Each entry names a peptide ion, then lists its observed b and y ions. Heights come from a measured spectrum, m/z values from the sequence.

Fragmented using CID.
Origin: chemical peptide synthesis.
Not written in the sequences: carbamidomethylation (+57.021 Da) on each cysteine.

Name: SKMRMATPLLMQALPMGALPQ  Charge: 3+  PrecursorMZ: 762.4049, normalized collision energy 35
```
• 244.129|9 (y2)
• 565.315|2 (b10^2+)
• 630.835|2 (b11^2+)
• 694.864|1 (b12^2+)
• 713.365|4 (y7)
• 730.383|2 (b13^2+)
• 786.925|6 (b14^2+)
• 965.001|6 (b18^2+)
• 1021.543|100 (b19^2+)
• 1025.545|1 (y10)
```

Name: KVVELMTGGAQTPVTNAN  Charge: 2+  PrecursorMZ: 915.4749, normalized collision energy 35
```
• 318.141|2 (y3)
• 327.239|3 (b3)
• 419.188|8 (y4)
• 456.282|4 (b4)
• 569.366|12 (b5)
• 615.310|59 (y6)
• 656.850|2 (b13^2+)
• 700.406|30 (b6)
• 706.384|2 (b14^2+)
• 716.357|27 (y7)
• 756.908|5 (b15^2+)
• 801.454|39 (b7)
• 813.930|20 (b16^2+)
• 844.416|12 (y8)
• 849.448|98 (b17^2+)
• 858.475|20 (b8)
• 972.474|8 (y10)
• 986.534|23 (b10)
• 1029.496|21 (y11)
• 1114.593|42 (b11)
• 1130.544|25 (y12)
• 1215.640|100 (b12)
• 1261.584|13 (y13)
• 1374.668|6 (y14)
• 1411.761|33 (b14)
• 1503.711|5 (y15)
• 1512.809|10 (b15)
• 1602.779|2 (y16)
```

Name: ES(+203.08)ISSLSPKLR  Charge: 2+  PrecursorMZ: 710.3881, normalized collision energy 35
```
• 288.203|7 (y2)
• 400.753|8 (y7^2+)
• 416.298|3 (y3)
• 444.269|11 (y8^2+)
• 500.811|11 (y9^2+)
• 513.351|30 (y4)
• 566.790|8 (b9^2+)
• 600.383|100 (y5)
• 620.277|2 (b4)
• 645.867|16 (y10^2+)
• 713.467|3 (y6)
• 800.499|13 (y7)
• 820.393|2 (b6)
• 887.531|12 (y8)
• 907.425|1 (b7)
• 1000.615|2 (y9)
• 1004.478|3 (b8)
• 1132.573|3 (b9)
• 1245.657|5 (b10)
```